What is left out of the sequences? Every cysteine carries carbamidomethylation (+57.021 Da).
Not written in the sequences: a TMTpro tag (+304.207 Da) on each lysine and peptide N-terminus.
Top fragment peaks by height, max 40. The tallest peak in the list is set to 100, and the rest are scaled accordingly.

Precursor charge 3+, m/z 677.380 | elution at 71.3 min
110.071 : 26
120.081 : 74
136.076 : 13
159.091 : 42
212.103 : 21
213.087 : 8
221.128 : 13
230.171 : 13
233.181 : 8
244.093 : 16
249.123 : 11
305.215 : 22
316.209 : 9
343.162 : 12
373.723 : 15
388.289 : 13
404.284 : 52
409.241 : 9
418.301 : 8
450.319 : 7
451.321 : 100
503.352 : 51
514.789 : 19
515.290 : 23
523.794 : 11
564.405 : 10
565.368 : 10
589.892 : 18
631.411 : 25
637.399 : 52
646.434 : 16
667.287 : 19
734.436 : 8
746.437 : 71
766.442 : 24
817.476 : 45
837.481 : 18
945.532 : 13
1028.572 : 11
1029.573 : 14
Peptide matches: {"VVQDAQTFAEWK": "99%"}
Mods: only the fixed ones
Monoisotopic mass: 2029.1130 Da
Intensity explained: 69%
Bond coverage: 10 of 11
Protein: Alpha-N-acetylgalactosaminidase (NAGA, P17050)
Residues: 138-149
Order not fixed by the main ion series: T7-F8
Peak assignments: {"immonium F": 120.081, "immonium W": 159.091, "internal-TF-CO": 221.128, "internal-QD": 244.093, "internal-TF": 249.123, "whole tag": 305.215, "internal-VQD": 343.162, "b1+": 404.284, "y1+": 451.321, "b2+": 503.352, "b3+": 631.411, "y2+": 637.399, "b4+": 746.437, "y3+": 766.442, "b5+": 817.476, "y4+": 837.481, "b6+": 945.532, "b7-H2O+": 1028.572}

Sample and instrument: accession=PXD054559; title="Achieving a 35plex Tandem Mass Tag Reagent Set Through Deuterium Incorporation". Taxon: Homo sapiens. Sample details: material: cells. The proteins were cleaved with trypsin. Fragmented by HCD.